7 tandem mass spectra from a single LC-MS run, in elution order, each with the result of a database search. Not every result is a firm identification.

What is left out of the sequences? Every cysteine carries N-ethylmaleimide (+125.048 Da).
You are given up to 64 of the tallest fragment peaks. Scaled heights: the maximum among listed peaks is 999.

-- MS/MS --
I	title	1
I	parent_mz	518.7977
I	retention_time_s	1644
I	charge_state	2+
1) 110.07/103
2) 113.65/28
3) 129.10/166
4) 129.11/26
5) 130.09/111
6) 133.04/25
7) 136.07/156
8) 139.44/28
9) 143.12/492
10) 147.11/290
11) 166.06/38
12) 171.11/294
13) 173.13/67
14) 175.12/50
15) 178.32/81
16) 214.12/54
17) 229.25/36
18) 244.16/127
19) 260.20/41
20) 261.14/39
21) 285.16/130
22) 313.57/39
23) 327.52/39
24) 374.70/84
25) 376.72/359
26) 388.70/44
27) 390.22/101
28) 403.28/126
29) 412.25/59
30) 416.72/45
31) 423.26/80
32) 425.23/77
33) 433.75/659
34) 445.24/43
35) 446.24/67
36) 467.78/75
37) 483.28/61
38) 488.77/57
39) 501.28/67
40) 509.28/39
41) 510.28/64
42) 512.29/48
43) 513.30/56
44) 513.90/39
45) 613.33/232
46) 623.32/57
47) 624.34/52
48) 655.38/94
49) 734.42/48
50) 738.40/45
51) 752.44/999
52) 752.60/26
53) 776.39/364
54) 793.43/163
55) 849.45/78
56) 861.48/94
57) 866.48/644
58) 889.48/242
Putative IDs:
1. AVNPSRPAPK - 99%
Elemental formula: C45H77N15O13
Assignments: [(147.11, "y1 +K"), (244.16, "y2 +P"), (412.25, "y4 +PA"), (655.38, "y6 +SR"), (752.44, "y7 +P"), (376.72, "y7²⁺"), (866.48, "y8 +N"), (433.75, "y8²⁺"), (483.28, "y9²⁺ +V"), (171.11, "b2 +AV"), (285.16, "b3 +N"), (793.43, "b8"), (129.10, "y1-H2O"), (130.09, "y1-NH3"), (734.42, "y7-H2O"), (849.45, "y8-NH3"), (425.23, "y8-NH3²⁺"), (388.70, "b8-NH3²⁺"), (143.12, "a2"), (510.28, "precursor-NH3²⁺"), (214.12, "int VN"), (509.28, "int PSRPA")]

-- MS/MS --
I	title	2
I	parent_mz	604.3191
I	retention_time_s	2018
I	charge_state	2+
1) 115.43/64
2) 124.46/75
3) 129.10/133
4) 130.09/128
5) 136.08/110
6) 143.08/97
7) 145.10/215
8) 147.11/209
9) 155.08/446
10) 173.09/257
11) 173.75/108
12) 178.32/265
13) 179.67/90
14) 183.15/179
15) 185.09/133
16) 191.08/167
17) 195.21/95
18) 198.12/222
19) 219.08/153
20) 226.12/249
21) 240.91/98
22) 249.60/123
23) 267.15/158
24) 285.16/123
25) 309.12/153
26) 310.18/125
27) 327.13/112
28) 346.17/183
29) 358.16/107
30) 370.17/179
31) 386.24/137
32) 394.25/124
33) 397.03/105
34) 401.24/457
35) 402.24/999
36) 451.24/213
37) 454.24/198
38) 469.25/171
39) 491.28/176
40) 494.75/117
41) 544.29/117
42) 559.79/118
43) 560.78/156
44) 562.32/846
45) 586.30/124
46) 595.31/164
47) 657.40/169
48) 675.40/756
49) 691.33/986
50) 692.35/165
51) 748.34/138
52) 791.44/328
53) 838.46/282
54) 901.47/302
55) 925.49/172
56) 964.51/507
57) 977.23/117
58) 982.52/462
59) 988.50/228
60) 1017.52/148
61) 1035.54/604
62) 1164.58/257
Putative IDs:
1. ATAGS[-18.0106]YIASGTVK - 65%
Assignments: [(147.11, "y1 +K"), (491.28, "y5"), (562.32, "y6 +A"), (675.40, "y7 +I"), (838.46, "y8 +Y"), (454.24, "y9²⁺ +S[-18.0106]"), (964.51, "y10 +G"), (1035.54, "y11 +A"), (173.09, "b2 +AT"), (370.17, "b5 +AGS[-18.0106]"), (129.10, "y1-H2O"), (130.09, "y1-NH3"), (386.24, "y4-H2O"), (1017.52, "y11-H2O"), (559.79, "y12-H2O²⁺"), (155.08, "b2-H2O"), (226.12, "b3-H2O"), (145.10, "a2"), (595.31, "precursor-H2O²⁺"), (346.17, "int S[-18.0106]YI"), (136.08, "Y immonium")]

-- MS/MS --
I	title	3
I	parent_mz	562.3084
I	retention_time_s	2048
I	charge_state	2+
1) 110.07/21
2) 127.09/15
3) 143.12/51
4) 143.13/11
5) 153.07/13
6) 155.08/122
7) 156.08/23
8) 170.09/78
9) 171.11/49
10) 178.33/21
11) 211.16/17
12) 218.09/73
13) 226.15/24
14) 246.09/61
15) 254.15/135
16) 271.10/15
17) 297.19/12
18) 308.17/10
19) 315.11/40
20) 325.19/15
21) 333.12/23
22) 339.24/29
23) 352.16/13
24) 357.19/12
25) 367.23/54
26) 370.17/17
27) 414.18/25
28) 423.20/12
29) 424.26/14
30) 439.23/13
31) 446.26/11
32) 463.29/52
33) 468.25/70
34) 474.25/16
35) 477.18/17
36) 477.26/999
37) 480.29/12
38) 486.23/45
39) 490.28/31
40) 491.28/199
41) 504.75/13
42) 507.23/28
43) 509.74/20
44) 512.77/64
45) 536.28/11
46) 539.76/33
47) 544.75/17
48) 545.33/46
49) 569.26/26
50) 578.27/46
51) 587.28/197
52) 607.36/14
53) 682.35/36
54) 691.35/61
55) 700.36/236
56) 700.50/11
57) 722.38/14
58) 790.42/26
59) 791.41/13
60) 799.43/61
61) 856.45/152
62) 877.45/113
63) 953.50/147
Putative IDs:
1. VAPGVLTEH[+15.9949]GK - 55%
Assignments: [(357.19, "y3 +H[+15.9949]GK"), (486.23, "y4 +E"), (587.28, "y5 +T"), (700.36, "y6 +L"), (799.43, "y7 +V"), (856.45, "y8 +G"), (953.50, "y9 +P"), (477.26, "y9²⁺"), (512.77, "y10²⁺ +A"), (171.11, "b2 +VA"), (325.19, "b4 +PG"), (424.26, "b5 +V"), (569.26, "y5-H2O"), (682.35, "y6-H2O"), (468.25, "y9-H2O²⁺"), (143.12, "a2"), (297.19, "a4"), (127.09, "int PG-CO"), (155.08, "int PG"), (254.15, "int PGV"), (367.23, "int PGVL"), (110.07, "H immonium")]

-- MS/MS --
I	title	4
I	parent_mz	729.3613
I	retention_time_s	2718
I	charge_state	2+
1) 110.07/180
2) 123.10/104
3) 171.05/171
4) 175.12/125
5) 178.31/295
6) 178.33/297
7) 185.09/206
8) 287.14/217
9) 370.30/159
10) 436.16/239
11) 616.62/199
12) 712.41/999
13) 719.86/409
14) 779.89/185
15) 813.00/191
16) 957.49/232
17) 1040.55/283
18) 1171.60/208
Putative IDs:
1. SAQMNDVPVGGLNR - 90%
Elemental formula: C59H100N20O21S
Assignments: [(175.12, "y1 +R"), (712.41, "y7"), (1040.55, "y10 +NDV"), (1171.60, "y11 +M"), (287.14, "b3 +SAQ")]

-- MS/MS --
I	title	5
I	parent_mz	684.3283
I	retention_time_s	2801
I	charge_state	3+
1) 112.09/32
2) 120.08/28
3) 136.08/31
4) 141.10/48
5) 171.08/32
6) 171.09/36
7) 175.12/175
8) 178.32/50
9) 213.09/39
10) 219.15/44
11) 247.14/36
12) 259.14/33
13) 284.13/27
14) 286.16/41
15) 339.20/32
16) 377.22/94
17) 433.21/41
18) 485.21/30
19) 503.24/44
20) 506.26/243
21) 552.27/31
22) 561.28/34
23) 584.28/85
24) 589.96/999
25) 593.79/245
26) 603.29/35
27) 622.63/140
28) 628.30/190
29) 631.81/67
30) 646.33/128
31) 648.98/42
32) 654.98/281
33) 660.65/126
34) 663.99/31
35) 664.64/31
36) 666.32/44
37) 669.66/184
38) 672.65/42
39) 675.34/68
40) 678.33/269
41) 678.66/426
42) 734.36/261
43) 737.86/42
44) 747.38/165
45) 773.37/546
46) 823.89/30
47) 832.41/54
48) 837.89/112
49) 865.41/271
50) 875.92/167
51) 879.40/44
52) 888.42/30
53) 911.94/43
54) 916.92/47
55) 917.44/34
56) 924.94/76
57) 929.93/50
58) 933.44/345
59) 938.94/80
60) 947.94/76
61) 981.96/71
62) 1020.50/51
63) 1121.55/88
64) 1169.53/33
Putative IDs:
1. APDSGRPWYRPFDETTR - 90%
Elemental formula: C91H131N27O28
Assignments: [(175.12, "y1 +R"), (377.22, "y3 +TT"), (506.26, "y4 +E"), (865.41, "y7 +PFD"), (433.21, "y7²⁺"), (734.36, "y11²⁺"), (589.96, "y14³⁺ +SGR"), (628.30, "y15³⁺ +D"), (660.65, "y16³⁺ +P"), (584.28, "b6"), (593.79, "b10²⁺"), (773.37, "b13²⁺ +PFD"), (837.89, "b14²⁺ +E"), (938.94, "b16²⁺ +TT"), (259.14, "y2-NH3"), (832.41, "y13-NH3²⁺"), (875.92, "y14-NH3²⁺"), (933.44, "y15-NH3²⁺"), (981.96, "y16-NH3²⁺"), (284.13, "b6-NH3²⁺"), (879.40, "b15-H2O²⁺"), (929.93, "b16-H2O²⁺"), (141.10, "a2"), (678.33, "precursor-H2O³⁺"), (678.66, "precursor-NH3³⁺"), (213.09, "int PD"), (112.09, "R-NH3 immonium"), (120.08, "F immonium"), (136.08, "Y immonium")]

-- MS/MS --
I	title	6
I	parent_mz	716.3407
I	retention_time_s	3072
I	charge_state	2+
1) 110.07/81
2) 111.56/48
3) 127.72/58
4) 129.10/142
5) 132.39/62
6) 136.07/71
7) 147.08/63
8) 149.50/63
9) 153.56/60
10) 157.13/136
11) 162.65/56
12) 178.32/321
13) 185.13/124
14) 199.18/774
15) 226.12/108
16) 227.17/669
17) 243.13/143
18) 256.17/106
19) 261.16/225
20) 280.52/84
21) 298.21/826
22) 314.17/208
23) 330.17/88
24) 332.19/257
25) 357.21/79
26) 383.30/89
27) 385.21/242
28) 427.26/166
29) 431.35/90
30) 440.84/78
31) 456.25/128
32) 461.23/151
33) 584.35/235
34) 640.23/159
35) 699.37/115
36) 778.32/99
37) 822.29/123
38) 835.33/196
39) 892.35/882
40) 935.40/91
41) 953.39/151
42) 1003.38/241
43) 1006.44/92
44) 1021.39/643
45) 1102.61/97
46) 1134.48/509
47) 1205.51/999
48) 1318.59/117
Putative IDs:
1. ILALEGGGEDHSAY - 90%
Elemental formula: C62H94N16O23
Assignments: [(835.33, "y8"), (892.35, "y9 +G"), (1021.39, "y10 +E"), (1134.48, "y11 +L"), (1205.51, "y12 +A"), (1318.59, "y13 +L"), (227.17, "b2 +IL"), (298.21, "b3 +A"), (1003.38, "y10-H2O"), (199.18, "a2"), (157.13, "int LA-CO"), (185.13, "int LA"), (243.13, "int LE"), (314.17, "int ALE"), (427.26, "int LALE"), (110.07, "H immonium"), (136.07, "Y immonium")]

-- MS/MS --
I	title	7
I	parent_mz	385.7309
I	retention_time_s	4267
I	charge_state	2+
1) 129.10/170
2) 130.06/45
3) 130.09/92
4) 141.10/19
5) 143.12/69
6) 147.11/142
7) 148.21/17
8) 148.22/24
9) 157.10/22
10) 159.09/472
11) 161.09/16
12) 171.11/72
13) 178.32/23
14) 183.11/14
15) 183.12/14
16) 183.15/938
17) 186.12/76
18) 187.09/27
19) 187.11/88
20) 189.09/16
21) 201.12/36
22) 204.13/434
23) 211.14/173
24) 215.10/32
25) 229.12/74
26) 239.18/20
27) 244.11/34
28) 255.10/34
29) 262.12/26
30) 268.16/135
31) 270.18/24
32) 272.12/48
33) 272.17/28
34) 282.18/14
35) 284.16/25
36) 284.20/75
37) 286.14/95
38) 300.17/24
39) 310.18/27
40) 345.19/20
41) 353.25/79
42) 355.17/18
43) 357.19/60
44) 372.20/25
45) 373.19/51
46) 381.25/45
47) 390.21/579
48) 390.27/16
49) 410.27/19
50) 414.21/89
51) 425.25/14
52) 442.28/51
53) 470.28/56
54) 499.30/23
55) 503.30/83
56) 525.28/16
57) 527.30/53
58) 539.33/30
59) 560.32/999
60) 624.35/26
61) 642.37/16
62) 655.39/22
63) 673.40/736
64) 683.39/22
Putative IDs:
1. PLGLWGK - 99%
Elemental formula: C38H59N9O8
Assignments: [(147.11, "y1 +K"), (204.13, "y2 +G"), (390.21, "y3 +W"), (503.30, "y4 +L"), (560.32, "y5 +G"), (673.40, "y6 +L"), (211.14, "b2 +PL"), (268.16, "b3 +G"), (381.25, "b4 +L"), (624.35, "b6 +WG"), (129.10, "y1-H2O"), (130.09, "y1-NH3"), (186.12, "y2-H2O"), (187.11, "y2-NH3"), (372.20, "y3-H2O"), (373.19, "y3-NH3"), (183.15, "a2"), (353.25, "a4"), (143.12, "int LG-CO"), (171.11, "int LG"), (244.11, "int WG"), (272.17, "int LW-CO"), (284.20, "int LGL"), (300.17, "int LW"), (357.19, "int GLW"), (414.21, "int GLWG"), (470.28, "int LGLW"), (159.09, "W immonium")]

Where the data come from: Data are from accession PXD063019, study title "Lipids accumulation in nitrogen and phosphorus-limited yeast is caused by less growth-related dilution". Organisms in this study: Yarrowia lipolytica and Rhodotorula toruloides. Experimental condition: strain: IFO0880; material: cells; method: label-free data-dependent acquisition, Orbitrap Fusion Lumos. Protein cleavage by trypsin. The peptide ions were fragmented by HCD.